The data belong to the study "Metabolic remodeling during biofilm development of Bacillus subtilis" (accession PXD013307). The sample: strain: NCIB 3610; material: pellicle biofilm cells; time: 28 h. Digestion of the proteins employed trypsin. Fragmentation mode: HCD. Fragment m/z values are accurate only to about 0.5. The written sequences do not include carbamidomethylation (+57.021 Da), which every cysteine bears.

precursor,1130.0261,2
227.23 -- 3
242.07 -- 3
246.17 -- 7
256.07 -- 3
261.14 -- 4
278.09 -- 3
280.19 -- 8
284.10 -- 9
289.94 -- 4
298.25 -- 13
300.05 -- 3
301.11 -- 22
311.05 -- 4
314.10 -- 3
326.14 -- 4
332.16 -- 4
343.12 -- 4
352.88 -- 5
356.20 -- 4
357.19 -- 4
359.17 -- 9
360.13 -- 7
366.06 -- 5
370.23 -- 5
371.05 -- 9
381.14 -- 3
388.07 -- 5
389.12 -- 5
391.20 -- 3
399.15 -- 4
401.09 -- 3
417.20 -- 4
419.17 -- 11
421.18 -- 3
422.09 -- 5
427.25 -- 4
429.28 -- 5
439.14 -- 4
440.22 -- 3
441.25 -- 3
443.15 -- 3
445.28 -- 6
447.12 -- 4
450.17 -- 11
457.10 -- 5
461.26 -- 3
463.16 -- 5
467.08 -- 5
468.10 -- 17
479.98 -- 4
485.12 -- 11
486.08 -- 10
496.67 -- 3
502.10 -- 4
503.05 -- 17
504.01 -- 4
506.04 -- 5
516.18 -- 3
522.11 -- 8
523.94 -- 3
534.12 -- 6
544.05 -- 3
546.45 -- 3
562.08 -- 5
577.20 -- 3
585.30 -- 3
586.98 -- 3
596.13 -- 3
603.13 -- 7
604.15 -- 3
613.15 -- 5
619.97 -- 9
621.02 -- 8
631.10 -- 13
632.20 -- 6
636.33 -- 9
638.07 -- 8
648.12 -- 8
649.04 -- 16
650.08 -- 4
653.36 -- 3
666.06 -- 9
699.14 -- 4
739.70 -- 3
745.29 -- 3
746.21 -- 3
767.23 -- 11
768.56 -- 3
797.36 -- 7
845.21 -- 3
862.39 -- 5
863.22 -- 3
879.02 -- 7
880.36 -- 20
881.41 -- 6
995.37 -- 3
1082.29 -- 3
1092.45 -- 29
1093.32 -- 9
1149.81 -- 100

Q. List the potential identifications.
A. NGESDYPVTFGPDIMNYLAR - high

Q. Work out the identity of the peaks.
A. y2 = 246.17 | b3-NH3 = 284.10 | b3 = 301.11 | y3 = 359.17 | b4-NH3 = 371.05 | b4 = 388.07 | b5-H2O = 485.12 | b5 = 503.05 | b5 isotope = 504.01 | y4 = 522.11 | y5 = 636.33 | a6 = 638.07 | b6-H2O = 648.12 | b6-NH3 or y11++ = 649.04 | b6 = 666.06 | b7-H2O = 745.29 | y6 = 767.23 | b8-NH3 = 845.21 | y7 = 880.36 | y7 isotope = 881.41 | y8 = 995.37 | y9 = 1092.45 | y10 = 1149.81

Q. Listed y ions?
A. y2, y3, y4, y5, y6, y7, y8, y9 and y10.

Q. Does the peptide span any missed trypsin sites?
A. None.